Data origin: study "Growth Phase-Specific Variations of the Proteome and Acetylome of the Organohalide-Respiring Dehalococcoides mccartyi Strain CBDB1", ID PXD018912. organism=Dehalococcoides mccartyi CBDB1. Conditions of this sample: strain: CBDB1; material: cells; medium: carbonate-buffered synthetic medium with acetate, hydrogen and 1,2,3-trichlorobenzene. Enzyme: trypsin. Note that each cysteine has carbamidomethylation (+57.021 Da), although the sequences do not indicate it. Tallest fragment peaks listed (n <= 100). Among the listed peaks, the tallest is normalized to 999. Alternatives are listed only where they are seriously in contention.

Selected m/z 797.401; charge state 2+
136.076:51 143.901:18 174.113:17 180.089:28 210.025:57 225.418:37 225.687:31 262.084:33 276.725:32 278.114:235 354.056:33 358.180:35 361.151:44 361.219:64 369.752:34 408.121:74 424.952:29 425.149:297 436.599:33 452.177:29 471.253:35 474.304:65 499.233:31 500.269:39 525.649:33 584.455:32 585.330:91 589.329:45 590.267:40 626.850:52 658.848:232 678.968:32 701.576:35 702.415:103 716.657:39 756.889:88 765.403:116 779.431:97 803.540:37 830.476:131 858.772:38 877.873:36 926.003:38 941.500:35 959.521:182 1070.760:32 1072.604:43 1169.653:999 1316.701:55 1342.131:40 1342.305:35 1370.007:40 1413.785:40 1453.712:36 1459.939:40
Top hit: YNM(+15.99)PIEQLDLSVR
Certainty: firm, 99%
Formula: C69H112N18O23S; Calculated monoisotopic mass: 1592.7868 Da; Share of listed intensity explained: 69%; Bond coverage: 9 of 12; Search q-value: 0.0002; Source protein: DNA-directed RNA polymerase subunit alpha (rpoA, Q3ZZP6); Position in protein: 246-258; Protein's organism: Dehalococcoides mccartyi; Precursor neutral mass: 1592.787 Da; Residues the ladder does not order: Y1-N2, S11-R13
Identified fragments:
136.08  Imm-Y
262.08  internal-NM(+15.99)
278.11  b2
358.18  internal-M(+15.99)PI
361.15  b3-CH4SO
361.22  y3
408.12  b3-NH3
425.15  b3
471.25  y8-H2O^2
474.30  y4
585.33  y10^2
589.33  y5
626.85  y11-CH4SO^2
658.85  y11^2
702.42  y6
765.40  p-CH4SO^2
830.48  y7
941.50  y8-H2O
959.52  y8
1072.60  y9
1169.65  y10